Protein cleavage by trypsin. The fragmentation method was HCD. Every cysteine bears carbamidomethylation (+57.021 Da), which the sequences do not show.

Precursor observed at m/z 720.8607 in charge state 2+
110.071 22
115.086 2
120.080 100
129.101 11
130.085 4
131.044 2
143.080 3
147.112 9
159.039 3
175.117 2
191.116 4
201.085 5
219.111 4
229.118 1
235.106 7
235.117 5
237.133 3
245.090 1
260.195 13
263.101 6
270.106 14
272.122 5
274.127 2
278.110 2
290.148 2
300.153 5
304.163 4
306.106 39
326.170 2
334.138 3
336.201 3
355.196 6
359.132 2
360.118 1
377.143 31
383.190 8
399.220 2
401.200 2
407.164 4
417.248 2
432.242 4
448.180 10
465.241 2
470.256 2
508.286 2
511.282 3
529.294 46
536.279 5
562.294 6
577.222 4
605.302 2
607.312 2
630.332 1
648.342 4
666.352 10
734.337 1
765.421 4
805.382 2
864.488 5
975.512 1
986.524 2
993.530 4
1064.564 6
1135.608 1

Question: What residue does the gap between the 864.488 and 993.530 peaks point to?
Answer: gap=129.042; residue=glutamate (E); residue mass=129.043

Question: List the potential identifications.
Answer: [Carbamyl]-DFAAEVVHPGDLK
P(correct): 0.99

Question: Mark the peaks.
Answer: 120.080 (imm(F)), 529.294 (y5), 306.106 (b2), 377.143 (b3), 110.071 (imm(H)), 270.106 (internal PGD), 260.195 (y2), 129.101 (y1-H2O), 448.180 (b4), 666.352 (y6), 147.112 (y1), 383.190 (internal PGDL), 1064.564 (y10), 235.117 (internal HP), 272.122 (internal AAE), 300.153 (internal AEV), 201.085 (internal AE), 864.488 (y8), 648.342 (y6-H2O), 130.085 (y1-NH3), 432.242 (y4), 577.222 (b5), 219.111 (internal FA), 765.421 (y7), 191.116 (internal FA-CO), 407.164 (internal HPGD), 993.530 (y9), 336.201 (internal VVH), 143.080 (internal AA), 237.133 (internal VH), 159.039 (b1), 511.282 (y5-H2O), 278.110 (a2), 399.220 (internal AEVV), 131.044 (a1), 465.241 (internal EVVH), 290.148 (internal FAA), 359.132 (b3-H2O), 115.086 (internal AA-CO), 975.512 (y9-H2O), 1135.608 (y11), 229.118 (internal EV)

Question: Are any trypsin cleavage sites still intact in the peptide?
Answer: No, none.

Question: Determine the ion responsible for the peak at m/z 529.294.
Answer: Peak m/z 529.294 -> y5: the last 5 residues (PGDLK), charge 1+.